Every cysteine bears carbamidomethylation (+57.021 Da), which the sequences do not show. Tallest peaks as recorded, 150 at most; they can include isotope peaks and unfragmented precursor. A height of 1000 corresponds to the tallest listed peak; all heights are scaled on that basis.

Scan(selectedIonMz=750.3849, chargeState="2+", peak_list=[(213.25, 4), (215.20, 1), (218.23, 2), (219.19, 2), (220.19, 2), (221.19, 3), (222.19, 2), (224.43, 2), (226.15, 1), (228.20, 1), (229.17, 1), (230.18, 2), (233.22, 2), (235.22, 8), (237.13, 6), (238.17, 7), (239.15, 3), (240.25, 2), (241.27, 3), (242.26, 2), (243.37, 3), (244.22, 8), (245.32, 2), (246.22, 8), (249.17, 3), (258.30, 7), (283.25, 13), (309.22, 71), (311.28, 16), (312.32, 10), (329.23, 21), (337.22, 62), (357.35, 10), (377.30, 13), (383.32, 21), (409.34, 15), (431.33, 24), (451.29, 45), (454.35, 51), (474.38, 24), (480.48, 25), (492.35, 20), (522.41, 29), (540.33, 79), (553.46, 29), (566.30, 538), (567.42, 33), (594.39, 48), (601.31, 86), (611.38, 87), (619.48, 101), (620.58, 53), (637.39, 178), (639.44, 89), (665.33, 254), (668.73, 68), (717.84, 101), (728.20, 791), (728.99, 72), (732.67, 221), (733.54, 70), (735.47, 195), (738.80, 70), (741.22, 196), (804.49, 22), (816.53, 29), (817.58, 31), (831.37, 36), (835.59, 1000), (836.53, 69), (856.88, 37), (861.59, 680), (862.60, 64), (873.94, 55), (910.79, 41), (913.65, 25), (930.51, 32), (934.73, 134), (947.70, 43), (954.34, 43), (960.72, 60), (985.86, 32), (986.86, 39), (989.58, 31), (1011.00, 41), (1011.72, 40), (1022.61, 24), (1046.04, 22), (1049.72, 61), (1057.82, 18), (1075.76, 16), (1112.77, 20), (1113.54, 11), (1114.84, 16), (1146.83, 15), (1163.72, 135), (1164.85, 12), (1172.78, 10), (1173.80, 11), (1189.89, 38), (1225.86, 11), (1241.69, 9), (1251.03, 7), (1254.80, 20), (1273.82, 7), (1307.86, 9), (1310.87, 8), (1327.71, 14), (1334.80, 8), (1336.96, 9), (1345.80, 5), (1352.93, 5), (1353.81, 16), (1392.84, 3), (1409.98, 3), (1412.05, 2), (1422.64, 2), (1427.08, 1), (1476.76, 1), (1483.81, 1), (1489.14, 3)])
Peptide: [Delta:H(2)C(2)]-YFNDVPNAVAHVK 0.80
Measured neutral mass: 1498.755 Da
Ion assignments:
mz,ion
309.22,a2
337.22,b2
383.32,y3
451.29,b3
454.35,y4
553.46,y5
566.30,b4
567.42,b4 isotope
637.39,a5
665.33,b5
741.22,parent-H2O++
817.58,y8-H2O
835.59,y8
836.53,y8 isotope
930.51,b8-NH3
934.73,y9
1049.72,y10
1163.72,y11
1164.85,y11 isotope

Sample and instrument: The sample was prepared from Staphylococcus aureus subsp. aureus str. Newman. The sample: strain: Newman; material: cells; medium: chemically defined medium without methionine; treatment: methionine addition after methionine deprivation; dose: 10 mM methionine. Proteolytic enzyme: trypsin. Low-resolution MS/MS; allow 0.5 m/z on fragment masses.